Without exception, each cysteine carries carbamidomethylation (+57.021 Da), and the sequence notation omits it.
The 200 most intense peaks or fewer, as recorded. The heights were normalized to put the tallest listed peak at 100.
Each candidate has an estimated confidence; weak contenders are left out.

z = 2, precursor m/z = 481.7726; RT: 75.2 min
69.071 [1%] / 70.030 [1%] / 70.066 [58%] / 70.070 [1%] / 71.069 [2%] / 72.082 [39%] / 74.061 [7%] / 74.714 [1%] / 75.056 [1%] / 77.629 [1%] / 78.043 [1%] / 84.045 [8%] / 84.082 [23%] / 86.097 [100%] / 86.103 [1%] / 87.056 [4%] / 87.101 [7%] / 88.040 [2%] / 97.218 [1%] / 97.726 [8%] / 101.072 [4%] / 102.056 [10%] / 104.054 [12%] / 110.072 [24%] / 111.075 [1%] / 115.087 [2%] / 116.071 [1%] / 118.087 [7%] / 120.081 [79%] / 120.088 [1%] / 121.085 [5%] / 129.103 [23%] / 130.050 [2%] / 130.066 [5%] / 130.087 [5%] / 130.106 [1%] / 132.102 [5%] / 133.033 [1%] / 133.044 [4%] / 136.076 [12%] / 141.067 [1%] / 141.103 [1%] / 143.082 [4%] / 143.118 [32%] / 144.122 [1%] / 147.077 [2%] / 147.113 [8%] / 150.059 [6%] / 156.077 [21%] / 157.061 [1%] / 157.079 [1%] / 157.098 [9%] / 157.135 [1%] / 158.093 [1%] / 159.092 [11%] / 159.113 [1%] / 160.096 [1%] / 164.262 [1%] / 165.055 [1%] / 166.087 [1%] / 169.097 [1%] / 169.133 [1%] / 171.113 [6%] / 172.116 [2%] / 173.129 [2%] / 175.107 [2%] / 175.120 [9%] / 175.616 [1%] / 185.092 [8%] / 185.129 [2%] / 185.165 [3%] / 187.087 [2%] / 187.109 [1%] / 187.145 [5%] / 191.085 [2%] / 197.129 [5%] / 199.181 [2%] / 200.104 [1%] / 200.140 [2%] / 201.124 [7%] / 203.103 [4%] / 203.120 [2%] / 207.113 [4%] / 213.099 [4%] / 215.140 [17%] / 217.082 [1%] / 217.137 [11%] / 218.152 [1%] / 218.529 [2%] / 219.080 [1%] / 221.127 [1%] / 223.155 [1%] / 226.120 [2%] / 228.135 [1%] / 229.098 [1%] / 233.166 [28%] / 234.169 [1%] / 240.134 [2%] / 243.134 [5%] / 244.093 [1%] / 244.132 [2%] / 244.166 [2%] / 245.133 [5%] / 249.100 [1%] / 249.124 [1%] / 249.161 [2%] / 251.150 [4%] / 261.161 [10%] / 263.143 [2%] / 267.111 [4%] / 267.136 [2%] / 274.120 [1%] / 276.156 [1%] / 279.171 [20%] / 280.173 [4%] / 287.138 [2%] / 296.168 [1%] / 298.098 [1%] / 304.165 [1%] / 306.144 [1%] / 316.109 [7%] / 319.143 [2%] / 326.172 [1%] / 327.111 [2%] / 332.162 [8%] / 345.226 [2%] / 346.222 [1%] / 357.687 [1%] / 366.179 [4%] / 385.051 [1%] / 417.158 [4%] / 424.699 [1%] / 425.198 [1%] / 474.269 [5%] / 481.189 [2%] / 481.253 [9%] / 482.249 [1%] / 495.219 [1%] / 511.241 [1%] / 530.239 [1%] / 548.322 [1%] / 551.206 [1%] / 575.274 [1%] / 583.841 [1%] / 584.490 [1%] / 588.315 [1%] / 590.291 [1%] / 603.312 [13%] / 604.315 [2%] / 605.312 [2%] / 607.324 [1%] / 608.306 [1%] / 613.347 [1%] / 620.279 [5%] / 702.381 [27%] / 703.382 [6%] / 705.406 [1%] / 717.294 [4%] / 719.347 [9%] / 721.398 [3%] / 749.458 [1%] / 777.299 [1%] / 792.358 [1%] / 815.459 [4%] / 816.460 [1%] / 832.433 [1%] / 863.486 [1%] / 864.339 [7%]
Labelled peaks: y1 = 175.120, y3 = 345.226, y4 = 474.269, y5 = 603.312, y6 = 702.381, y7 = 815.459, b2 = 261.161, y1-NH3 = 158.093, a2 = 233.166, imm V = 72.082, imm E-H2O = 84.045, imm L/I = 86.097, imm E = 102.056, imm F = 120.081, imm L/I 13C = 87.101, imm F 13C = 121.085, a2 13C = 234.169, y5 13C = 604.315, y6 13C = 703.382, y7 13C = 816.460
Best candidate: FLVEEGIR (98%)
Modifications: none; Molecular formula: C44H71N11O13; Calculated monoisotopic mass: 961.5233 Da; Error: +7.6 ppm; Cleavages seen: 6 of 7; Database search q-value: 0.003; From protein: Nuclear cap-binding protein subunit 1 (NEMVEDRAFT_v1g193215, A7ST09); Position in protein: 313-320; Species: Nematostella vectensis; Neutral mass: 961.531 Da

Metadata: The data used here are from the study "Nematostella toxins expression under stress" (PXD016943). Species sampled: Nematostella vectensis. The sample: material: whole polyps (3 females pooled); strain: North Carolina population; treatment: control (20 °C, normal conditions). Protease: trypsin. Instrument: Q Exactive; fragmentation: HCD.